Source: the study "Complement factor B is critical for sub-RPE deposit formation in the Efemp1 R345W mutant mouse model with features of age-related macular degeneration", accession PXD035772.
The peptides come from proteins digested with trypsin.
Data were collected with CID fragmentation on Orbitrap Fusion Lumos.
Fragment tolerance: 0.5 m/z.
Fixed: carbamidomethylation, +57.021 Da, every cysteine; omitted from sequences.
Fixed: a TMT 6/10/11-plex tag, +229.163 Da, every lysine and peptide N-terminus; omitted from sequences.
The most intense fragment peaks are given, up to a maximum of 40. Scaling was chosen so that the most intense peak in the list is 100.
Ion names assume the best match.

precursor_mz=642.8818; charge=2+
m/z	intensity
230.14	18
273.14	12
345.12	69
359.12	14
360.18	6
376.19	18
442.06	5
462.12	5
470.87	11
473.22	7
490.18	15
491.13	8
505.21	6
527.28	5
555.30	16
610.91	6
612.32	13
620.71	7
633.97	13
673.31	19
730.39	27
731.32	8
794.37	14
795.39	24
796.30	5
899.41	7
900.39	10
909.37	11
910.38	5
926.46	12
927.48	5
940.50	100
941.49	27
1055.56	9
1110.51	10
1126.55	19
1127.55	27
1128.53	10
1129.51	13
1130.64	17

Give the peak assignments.
376.19 is y1, 505.21 is y2, 673.31 is y4, 730.39 is y5, 940.50 is y7, 470.87 is y7++, 345.12 is b1, 442.06 is b2, 555.30 is b3, 612.32 is b4, 909.37 is b7, 359.12 is y1-NH3, 527.28 is a3, 633.97 is precursor-H2O++, 731.32 is y5 iso1, 910.38 is b7 iso1, 941.49 is y7 iso1

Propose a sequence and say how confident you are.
{"DPLGPAEK": "near certain"}

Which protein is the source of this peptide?
Olfactomedin-like protein 3 (Olfml3, Q8BK62), residues 161 to 168.

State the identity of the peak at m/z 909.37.
Ion: b7. m/z: 909.37. Corresponds to the first 7 residues (DPLGPAE), charge 1+.

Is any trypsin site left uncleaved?
None were missed.

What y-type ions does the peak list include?
y1, y2, y4, y5 and y7.